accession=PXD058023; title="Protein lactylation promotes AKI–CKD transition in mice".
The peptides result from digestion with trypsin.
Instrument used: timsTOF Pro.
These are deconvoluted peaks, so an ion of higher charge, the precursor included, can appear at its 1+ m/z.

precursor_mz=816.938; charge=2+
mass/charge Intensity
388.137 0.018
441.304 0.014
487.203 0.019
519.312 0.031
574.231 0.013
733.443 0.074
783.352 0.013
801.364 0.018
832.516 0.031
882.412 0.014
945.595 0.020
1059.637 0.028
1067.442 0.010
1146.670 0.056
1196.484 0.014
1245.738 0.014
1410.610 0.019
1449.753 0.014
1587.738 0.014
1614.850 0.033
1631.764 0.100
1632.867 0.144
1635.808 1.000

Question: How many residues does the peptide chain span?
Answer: 14 residues long.

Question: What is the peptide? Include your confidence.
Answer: EEEVSNLVK[hydroxyisobutyryl]STLAK, probability 0.90

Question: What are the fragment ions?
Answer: {"1632.867": "p", "733.443": "y6", "1146.670": "y10", "832.516": "y7", "519.312": "y5", "1059.637": "y9", "945.595": "y8", "487.203": "b4", "801.364": "b7", "388.137": "b3", "1245.738": "y11", "882.412": "b8-H2O", "574.231": "b5", "783.352": "b7-H2O"}

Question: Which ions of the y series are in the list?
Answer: y5, y6, y7, y8, y9, y10 and y11.

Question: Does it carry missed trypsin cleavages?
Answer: The peptide contains none.

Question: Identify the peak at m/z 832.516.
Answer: That peak, m/z 832.516, is y7: the last 7 residues (VKSTLAK), charge 1+.